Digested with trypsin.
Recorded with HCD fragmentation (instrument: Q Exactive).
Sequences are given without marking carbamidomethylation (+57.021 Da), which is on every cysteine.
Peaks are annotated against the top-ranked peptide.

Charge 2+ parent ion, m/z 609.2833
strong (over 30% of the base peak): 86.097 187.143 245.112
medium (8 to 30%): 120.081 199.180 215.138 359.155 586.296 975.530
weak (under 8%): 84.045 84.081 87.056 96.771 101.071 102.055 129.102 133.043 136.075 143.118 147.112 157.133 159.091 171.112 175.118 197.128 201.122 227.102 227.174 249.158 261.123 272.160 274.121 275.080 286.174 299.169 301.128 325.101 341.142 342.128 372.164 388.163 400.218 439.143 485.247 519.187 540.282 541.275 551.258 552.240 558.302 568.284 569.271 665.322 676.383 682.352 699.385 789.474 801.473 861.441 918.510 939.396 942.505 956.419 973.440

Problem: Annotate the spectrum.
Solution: 245.112 = y2, 359.155 = y3, 519.187 = y4, 215.138 = b2, 286.174 = b3, 400.218 = b4, 586.296 = b5, 699.385 = b6, 227.102 = y2-H2O, 341.142 = y3-H2O, 342.128 = y3-NH3, 197.128 = b2-H2O, 568.284 = b5-H2O, 569.271 = b5-NH3, 682.352 = b6-NH3, 956.419 = b8-NH3, 187.143 = a2, 558.302 = a5, 274.121 = internal IC, 275.080 = internal CN, 299.169 = internal LAN, 301.128 = internal NW, 372.164 = internal ANW, 388.163 = internal ICN, 485.247 = internal LANW, 84.045 = imm. E-H2O, 86.097 = imm. L/I, 87.056 = imm. N, 102.055 = imm. E, 133.043 = imm. C(cam), 159.091 = imm. W

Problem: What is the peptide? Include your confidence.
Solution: TLANWICNPE 0.99

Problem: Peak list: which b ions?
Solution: b2, b3, b4, b5 and b6.

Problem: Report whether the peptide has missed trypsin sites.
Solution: No, none.